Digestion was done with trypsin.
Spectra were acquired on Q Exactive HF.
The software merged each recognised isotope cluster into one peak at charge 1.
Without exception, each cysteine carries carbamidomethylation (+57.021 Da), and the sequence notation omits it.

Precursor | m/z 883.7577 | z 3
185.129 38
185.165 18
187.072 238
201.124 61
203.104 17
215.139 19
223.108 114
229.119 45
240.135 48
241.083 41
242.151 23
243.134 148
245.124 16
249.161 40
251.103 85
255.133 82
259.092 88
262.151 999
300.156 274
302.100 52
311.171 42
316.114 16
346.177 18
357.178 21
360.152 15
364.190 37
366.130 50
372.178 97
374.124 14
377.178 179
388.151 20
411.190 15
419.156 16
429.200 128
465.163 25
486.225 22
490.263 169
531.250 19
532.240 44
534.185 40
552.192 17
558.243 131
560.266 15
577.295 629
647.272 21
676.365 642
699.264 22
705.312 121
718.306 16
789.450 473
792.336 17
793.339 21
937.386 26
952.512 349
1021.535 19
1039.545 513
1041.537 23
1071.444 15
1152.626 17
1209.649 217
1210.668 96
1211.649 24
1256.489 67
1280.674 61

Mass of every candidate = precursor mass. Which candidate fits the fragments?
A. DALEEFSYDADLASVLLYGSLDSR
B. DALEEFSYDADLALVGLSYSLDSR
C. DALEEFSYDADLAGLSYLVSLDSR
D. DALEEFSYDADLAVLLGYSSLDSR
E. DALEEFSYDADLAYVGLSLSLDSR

DALEEFSYDADLAGLSYLVSLDSR, labeled C. Count of matched b and y ions: 13 for A, 13 for B, 18 for C, 13 for D and 13 for E.

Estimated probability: 0.99
Peak assignments:
- internal AL, 185.129
- b2, 187.072
- internal LS, 201.124
- internal LE-CO, 215.139
- internal SY-CO, 223.108
- internal DL, 229.119
- internal EE-H2O, 241.083
- internal LAG, 242.151
- internal LE, 243.134
- y2-NH3, 245.124
- internal SY, 251.103
- internal EE, 259.092
- y2, 262.151
- b3, 300.156
- internal DAD, 302.100
- internal LSY-H2O, 346.177
- internal DLAG, 357.178
- y3-NH3, 360.152
- internal LSY, 364.190
- internal SYD, 366.130
- internal LEE, 372.178
- y3, 377.178
- b4-H2O, 411.190
- b4, 429.200
- internal YDAD, 465.163
- y4, 490.263
- b5, 558.243
- y5-NH3, 560.266
- y5, 577.295
- y6, 676.365
- b6, 705.312
- y7, 789.450
- b7, 792.336
- b8-H2O, 937.386
- y8, 952.512
- y9-H2O, 1021.535
- y9, 1039.545
- y10, 1152.626
- y11, 1209.649
- b11, 1256.489
- y12, 1280.674